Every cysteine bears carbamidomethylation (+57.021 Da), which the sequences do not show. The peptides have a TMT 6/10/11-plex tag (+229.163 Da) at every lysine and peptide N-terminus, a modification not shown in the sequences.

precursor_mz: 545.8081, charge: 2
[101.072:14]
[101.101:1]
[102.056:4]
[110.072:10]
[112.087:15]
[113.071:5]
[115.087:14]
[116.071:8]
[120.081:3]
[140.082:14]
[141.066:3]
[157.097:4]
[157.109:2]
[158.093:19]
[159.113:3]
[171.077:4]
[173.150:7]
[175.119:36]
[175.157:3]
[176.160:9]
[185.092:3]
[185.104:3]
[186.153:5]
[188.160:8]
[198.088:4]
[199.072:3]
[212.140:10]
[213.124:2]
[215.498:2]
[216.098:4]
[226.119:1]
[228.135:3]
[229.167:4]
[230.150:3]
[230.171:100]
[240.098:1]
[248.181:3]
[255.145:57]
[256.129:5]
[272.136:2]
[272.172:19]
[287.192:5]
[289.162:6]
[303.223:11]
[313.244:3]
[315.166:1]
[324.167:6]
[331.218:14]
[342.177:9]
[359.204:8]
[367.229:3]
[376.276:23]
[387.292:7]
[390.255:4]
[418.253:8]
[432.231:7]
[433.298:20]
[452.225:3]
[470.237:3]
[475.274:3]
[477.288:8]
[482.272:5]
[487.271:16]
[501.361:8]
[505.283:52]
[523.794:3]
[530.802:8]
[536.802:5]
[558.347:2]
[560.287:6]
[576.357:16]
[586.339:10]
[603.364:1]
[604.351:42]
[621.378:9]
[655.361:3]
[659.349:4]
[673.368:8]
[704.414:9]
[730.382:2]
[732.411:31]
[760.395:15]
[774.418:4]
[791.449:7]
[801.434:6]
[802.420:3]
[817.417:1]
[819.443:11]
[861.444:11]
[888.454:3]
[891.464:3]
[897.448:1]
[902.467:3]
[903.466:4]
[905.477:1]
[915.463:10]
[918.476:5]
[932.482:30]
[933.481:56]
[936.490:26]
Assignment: TSSVQSPR
Confidence: 0.99
Other contenders: n/a
Mods: only the fixed ones
Bonds covered: 7 of 7
Protein's organism: Mus musculus
Measured neutral mass: 1089.602 Da
Order not shown by the fragments: none
Marked peaks: {"101.072": "Imm-Q", "112.087": "Imm-R-NH3", "157.109": "y1-H2O", "158.093": "y1-NH3", "175.119": "y1", "230.171": "cleaved tag", "255.145": "y2-NH3", "272.172": "y2", "303.223": "a1", "315.166": "SVQ internal", "331.218": "b1", "342.177": "y3-NH3", "359.204": "y3", "390.255": "a2", "418.253": "b2", "470.237": "y4-NH3", "477.288": "a3", "505.283": "b3", "536.802": "parent-H2O++", "576.357": "a4", "604.351": "b4", "673.368": "y6", "704.414": "a5", "732.411": "b5", "760.395": "y7", "791.449": "a6", "801.434": "b6-H2O", "802.420": "b6-NH3", "819.443": "b6"}

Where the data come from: The material is from Mus musculus. Recorded for this sample: material: skeletal muscle. The digest was prepared with trypsin. Spectra from Q Exactive HF.